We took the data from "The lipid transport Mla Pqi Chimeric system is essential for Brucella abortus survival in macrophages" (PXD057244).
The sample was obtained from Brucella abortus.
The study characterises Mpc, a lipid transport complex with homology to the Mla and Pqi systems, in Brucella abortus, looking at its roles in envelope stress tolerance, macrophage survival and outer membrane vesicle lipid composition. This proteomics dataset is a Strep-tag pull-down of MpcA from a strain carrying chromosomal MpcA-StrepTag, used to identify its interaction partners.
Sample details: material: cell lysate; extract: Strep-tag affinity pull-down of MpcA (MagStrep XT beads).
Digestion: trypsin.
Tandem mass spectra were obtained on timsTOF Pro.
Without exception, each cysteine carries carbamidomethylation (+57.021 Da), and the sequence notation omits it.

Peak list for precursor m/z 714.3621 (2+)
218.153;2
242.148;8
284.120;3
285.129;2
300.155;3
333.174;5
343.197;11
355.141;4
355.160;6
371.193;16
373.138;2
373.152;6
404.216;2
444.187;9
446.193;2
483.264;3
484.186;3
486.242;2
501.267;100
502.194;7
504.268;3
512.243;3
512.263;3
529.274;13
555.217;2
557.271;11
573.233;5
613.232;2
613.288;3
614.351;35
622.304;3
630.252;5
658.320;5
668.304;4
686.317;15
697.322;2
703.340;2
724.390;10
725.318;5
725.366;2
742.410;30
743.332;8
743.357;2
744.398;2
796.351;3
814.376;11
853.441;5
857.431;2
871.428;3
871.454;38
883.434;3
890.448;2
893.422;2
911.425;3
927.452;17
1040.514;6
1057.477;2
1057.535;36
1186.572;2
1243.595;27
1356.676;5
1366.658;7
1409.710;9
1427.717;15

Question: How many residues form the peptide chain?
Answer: Residue count: 13.

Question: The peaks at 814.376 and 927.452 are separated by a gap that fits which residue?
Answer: The observed gap, 113.076, agrees with the residue mass of leucine or isoleucine (L/I), 113.084.

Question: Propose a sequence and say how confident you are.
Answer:
- AIGEWEQLPADAK - 99%

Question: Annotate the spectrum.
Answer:
y5 501.27
y8 871.45
y9 1057.54
y6 614.35
y7 742.41
y11 1243.60
b8 927.45
b4 371.19
precursor 1427.72
b6 686.32
y9 2+ 529.27
b7 814.38
a4 343.20
b5 557.27
y7-H2O 724.39
WEQ internal 444.19
b3 242.15
GEWE internal 502.19
GEW internal 373.15
y9-NH3 1040.51
PADA internal 355.16
EWEQ internal 573.23
y3 333.17
y8-H2O 853.44
a6 658.32
y12 1356.68
GEW-H2O internal 355.14
b6-H2O 668.30
IGE internal 300.16
y11-H2O 2+ 613.29
b7-H2O 796.35
y11 2+ 622.30
y5-H2O 483.26
y2 218.15
y4 404.22
y10 1186.57